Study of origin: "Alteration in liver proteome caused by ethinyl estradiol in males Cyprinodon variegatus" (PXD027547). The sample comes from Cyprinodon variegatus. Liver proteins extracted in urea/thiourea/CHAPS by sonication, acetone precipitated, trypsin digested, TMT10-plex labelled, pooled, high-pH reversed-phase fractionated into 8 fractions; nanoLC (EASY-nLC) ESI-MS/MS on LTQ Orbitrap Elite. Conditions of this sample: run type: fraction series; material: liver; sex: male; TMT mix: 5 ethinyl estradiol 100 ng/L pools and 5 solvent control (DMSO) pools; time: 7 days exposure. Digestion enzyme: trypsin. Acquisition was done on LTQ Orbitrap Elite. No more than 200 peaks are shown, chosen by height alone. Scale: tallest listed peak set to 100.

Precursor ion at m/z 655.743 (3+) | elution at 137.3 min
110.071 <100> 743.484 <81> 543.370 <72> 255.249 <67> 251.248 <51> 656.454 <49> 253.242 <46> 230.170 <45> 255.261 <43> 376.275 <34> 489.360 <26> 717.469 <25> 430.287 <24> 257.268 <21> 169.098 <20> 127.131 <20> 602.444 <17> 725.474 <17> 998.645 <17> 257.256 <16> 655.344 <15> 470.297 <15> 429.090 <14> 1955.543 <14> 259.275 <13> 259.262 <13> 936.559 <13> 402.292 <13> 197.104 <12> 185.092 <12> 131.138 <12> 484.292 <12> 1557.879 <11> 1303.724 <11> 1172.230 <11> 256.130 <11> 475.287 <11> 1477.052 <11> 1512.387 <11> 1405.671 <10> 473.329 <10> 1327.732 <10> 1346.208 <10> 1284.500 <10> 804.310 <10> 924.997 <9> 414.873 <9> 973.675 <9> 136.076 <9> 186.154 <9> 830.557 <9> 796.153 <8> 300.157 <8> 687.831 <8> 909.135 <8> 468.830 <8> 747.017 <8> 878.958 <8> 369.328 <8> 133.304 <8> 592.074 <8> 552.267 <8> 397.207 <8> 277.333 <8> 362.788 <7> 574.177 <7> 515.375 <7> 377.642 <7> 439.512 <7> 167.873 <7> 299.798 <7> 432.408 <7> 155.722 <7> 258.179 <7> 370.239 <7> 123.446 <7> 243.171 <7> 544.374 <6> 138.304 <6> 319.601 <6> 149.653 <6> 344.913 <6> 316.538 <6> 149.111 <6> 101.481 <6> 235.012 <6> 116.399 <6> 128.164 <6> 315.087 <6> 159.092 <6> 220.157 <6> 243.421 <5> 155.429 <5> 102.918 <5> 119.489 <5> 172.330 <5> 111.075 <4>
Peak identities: imm H 110.071, b5 743.484, b3 543.370, tag ion 230.170, y1 376.275, y2 489.360, y4 717.469, b2 430.287, reporter ion 127.131, y3 602.444, b5-H2O 725.474, y7 998.645, a2 402.292, reporter ion 131.138, b7++ 484.292, internal SPA 256.130, b7-H2O++ 475.287, y5 830.557, internal AID 300.157, internal PAID 397.207, a3 515.375, b3 iso1 544.374, imm H iso1 111.075
Candidate peptides:
  [+229.1629]-SLLLSHSPAIDILK[+229.1629] (prob. 0.99)
Mods: a TMT 6/10/11-plex tag on the N-terminus and a TMT 6/10/11-plex tag on K14
Calculated monoisotopic mass: 1964.2076 Da
Intensity explained: 40%
Backbone bonds with an ion: 9 of 13
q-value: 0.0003
Source protein: Threonine synthase like 1 (A0A3Q2CPL6)
Organism: Cyprinodon variegatus
Measured neutral mass: 1964.207 Da
Order not shown by the fragments: S1-L2, L4-S5, H6-S7, P8-A9